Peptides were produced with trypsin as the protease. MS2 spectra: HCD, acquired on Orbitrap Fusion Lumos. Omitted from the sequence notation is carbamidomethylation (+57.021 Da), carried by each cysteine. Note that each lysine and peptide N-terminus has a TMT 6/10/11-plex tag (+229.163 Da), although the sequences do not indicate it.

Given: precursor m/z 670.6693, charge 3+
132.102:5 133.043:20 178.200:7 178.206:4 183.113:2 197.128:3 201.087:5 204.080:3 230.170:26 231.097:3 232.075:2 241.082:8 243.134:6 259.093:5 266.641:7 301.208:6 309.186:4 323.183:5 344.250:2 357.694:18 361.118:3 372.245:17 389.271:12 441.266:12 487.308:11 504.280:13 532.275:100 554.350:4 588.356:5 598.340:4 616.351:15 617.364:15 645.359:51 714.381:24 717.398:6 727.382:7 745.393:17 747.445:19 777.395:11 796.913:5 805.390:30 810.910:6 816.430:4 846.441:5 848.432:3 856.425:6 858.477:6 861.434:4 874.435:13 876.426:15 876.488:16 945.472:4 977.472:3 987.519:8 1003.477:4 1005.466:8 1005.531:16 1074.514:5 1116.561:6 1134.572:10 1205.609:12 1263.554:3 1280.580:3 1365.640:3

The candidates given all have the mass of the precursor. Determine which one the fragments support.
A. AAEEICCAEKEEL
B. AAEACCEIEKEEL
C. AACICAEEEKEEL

C, peptide AACICAEEEKEEL. The counts of b and y ions that match are 7 for A, 7 for B and 16 for C.

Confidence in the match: 99%
Peak assignments:
- 532.275: b3
- 645.359: b4
- 805.390: b5
- 230.170: tag ion
- 133.043: C(cam) immonium
- 747.445: y4
- 372.245: b2
- 745.393: int. EEEK
- 1005.531: y6
- 876.488: y5
- 617.364: a4
- 616.351: int. EEK
- 876.426: b6
- 504.280: a3
- 1205.609: y8
- 487.308: int. EK
- 777.395: a5
- 1134.572: y7
- 1005.466: b7
- 987.519: y6-H2O
- 241.082: int. EE-H2O
- 301.208: b1
- 243.134: y2-H2O
- 810.910: b10++
- 1116.561: y7-H2O
- 858.477: y5-H2O
- 259.093: int. EE
- 132.102: y1
- 201.087: int. AE
- 598.340: int. EEK-H2O
- 361.118: int. CAE
- 231.097: int. EE-CO
- 1263.554: b9
- 204.080: int. AC-CO
- 977.472: a7
- 848.432: a6
- 1365.640: y9
- 344.250: a2
- 232.075: int. AC